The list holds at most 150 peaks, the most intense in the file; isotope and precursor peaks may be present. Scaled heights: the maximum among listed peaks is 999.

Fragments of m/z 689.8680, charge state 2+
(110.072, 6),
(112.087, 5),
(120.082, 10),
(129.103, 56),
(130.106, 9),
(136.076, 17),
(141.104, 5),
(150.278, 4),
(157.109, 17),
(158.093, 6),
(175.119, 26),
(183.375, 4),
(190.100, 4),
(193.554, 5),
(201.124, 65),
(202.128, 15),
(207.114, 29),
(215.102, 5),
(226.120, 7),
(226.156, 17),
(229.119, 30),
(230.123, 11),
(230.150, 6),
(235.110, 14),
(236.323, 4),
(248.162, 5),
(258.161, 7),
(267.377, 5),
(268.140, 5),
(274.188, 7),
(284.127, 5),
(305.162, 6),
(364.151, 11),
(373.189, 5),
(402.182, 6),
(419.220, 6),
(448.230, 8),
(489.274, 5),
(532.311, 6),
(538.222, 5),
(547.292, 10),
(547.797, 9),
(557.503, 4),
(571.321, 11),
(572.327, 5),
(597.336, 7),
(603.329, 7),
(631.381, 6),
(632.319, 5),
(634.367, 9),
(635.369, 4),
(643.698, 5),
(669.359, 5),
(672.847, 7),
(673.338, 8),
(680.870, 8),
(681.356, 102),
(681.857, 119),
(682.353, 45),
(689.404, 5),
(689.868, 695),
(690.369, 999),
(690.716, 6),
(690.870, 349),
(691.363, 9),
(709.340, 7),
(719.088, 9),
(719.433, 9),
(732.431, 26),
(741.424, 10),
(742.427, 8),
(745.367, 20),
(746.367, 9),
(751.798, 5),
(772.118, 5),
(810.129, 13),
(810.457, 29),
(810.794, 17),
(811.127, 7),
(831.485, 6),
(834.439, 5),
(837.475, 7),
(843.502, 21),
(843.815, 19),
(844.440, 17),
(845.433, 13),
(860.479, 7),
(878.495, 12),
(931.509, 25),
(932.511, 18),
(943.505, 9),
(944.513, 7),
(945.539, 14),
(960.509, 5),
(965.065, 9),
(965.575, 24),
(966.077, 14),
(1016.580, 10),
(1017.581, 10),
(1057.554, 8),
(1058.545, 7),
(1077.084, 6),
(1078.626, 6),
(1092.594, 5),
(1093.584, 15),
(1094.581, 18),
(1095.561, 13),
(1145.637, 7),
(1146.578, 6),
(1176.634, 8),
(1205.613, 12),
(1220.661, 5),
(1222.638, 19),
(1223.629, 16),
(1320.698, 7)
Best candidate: RQYPAEVVNFR (prob. 0.99)
Error: +4.4 ppm | Species: Acididesulfobacillus acetoxydans | Neutral mass: 1377.721 Da | Stretches of unproven order: A5-E6
Identified fragments: 690.37 [precursor(2+) 13C] | 689.87 [precursor(2+)] | 690.87 [precursor(2+) 13C2] | 681.86 [precursor-NH3(2+) 13C] | 681.36 [precursor-NH3(2+)] | 682.35 [precursor-NH3(2+) 13C2] | 175.12 [y(1)] | 931.51 [y(8)] | 745.37 [b(6)] | 1222.64 [y(10)] | 932.51 [y(8) 13C] | 1094.58 [y(9)] | 844.44 [b(7)] | 136.08 [imm(Y)] | 157.11 [y(1)-H2O] | 1205.61 [y(10)-NH3] | 120.08 [imm(F)] | 634.37 [y(5)] | 943.51 [b(8)] | 746.37 [b(6) 13C] | 680.87 [precursor-H2O(2+)] | 448.23 [b(3)] | 1057.55 [b(9)] | 944.51 [b(8) 13C] | 158.09 [y(1)-NH3] | 305.16 [y(2)-NH3] | 112.09 [imm(R-NH3)] | 373.19 [b(6)(2+)] | 834.44 [y(7)] | 268.14 [b(2)-NH3] | 635.37 [y(5) 13C]

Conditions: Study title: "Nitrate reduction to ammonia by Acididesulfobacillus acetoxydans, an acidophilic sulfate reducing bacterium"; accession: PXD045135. The sample under study is from Acididesulfobacillus acetoxydans. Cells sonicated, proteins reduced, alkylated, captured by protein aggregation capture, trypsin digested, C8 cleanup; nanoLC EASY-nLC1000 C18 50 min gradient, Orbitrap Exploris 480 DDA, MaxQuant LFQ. Sample details: strain: DSM 29876; material: cells; medium: anoxic basal medium with glycerol and yeast extract; time: mid-exponential phase; treatment: nitrate as electron acceptor (20 mM nitrate). Peptides were produced with trypsin as the protease. MS2 spectra: HCD, acquired on Orbitrap Exploris 480.